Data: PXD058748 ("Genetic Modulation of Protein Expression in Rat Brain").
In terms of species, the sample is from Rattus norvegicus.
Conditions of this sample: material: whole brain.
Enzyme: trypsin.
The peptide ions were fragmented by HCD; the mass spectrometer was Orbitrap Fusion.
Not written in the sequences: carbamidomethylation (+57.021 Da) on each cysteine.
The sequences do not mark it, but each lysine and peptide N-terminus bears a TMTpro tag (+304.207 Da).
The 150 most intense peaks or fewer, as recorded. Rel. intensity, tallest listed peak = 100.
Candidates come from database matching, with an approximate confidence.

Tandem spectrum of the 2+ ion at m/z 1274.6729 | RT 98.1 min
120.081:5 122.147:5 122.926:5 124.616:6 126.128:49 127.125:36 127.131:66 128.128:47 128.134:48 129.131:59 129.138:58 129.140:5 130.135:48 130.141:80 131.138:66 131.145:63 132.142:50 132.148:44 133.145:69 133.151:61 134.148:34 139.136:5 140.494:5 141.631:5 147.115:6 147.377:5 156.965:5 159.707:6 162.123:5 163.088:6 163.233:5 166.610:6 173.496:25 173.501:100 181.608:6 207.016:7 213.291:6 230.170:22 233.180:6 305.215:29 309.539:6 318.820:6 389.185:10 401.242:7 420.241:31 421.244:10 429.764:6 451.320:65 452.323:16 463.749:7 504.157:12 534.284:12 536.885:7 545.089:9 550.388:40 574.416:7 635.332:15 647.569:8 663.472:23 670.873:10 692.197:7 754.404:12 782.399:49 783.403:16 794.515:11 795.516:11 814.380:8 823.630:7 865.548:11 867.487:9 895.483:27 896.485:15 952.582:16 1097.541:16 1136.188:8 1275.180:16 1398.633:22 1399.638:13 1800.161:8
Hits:
1. DGGTFISDADDVVSAMIVK - high, 99%
Molecular formula: C99[13C]14H184N22[15N]4O37S; Monoisotopic mass: 2547.3388 Da; Precursor mass error: -2.9 ppm; Matched intensity: 78%; Bond coverage: 13 of 18; Residues the ladder does not order: S7-D8, A9-D11
Fragment assignments: [(120.081, "immonium F"), (126.128, "reporter"), (127.125, "reporter"), (127.131, "reporter"), (128.128, "reporter"), (128.134, "reporter"), (129.131, "reporter"), (129.138, "reporter"), (129.140, "reporter"), (130.135, "reporter"), (130.141, "reporter"), (131.138, "reporter"), (131.145, "reporter"), (132.142, "reporter"), (132.148, "reporter"), (133.145, "reporter"), (133.151, "reporter"), (134.148, "reporter"), (305.215, "intact tag"), (389.185, "internal-VSAM"), (420.241, "b1+"), (421.244, "b1+ 13C"), (451.320, "y1+"), (452.323, "y1+ 13C"), (534.284, "b3+"), (550.388, "y2+"), (635.332, "b4+"), (663.472, "y3+"), (754.404, "a5+"), (782.399, "b5+"), (783.403, "b5+ 13C"), (794.515, "y4+"), (795.516, "y4+ 13C"), (865.548, "y5+"), (867.487, "a6+"), (895.483, "b6+"), (896.485, "b6+ 13C"), (952.582, "y6+"), (1097.541, "b8+"), (1398.633, "b11+"), (1399.638, "b11+ 13C")]